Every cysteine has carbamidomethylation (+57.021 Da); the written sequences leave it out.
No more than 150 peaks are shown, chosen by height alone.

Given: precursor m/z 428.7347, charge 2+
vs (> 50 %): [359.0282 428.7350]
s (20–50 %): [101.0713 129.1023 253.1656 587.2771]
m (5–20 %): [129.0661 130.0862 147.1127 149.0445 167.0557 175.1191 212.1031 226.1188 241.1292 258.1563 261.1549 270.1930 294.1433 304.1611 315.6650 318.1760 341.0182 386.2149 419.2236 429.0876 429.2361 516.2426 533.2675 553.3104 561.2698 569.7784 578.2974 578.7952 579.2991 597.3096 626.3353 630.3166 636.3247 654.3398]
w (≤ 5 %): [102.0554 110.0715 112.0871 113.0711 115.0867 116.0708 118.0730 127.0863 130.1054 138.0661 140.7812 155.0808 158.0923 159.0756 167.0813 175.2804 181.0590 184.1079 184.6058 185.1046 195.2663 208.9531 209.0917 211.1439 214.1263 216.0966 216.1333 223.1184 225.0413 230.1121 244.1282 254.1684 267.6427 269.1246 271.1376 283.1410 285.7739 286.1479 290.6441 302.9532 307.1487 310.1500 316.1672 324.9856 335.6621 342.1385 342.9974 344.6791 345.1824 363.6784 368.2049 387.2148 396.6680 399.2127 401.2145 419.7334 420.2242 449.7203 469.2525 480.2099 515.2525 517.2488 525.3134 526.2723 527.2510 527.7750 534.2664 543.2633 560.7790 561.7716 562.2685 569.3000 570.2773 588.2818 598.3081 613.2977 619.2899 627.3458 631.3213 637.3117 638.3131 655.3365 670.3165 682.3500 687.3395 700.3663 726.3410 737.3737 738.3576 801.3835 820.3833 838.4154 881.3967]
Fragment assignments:
ion	m/z
precursor^2+	428.7350
y5	587.2771
b2-17	253.1656
precursor^2+ isotope	429.2361
y2	304.1611
y1	175.1191
b5	553.3104
b2	270.1930
y5^2+	294.1433
b6	682.3500
a5	525.3134
immonium R-17	112.0871
y5 isotope	588.2818
immonium E	102.0554
y1-17	158.0923
y6-17^2+	363.6784
precursor-18^2+	419.7334
b2-17 isotope	254.1684
y2-18	286.1479
Interpretation: LRPGEER - 0.60 or anything else - 0.40
Measured neutral mass: 855.455 Da

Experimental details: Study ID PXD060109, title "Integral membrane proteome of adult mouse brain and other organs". The sample was obtained from Mus musculus. Recorded for this sample: genotype: wild type; material: intestine; extract: integral membrane fraction (carbonate-extracted); time: adult. The enzyme used for digestion was trypsin.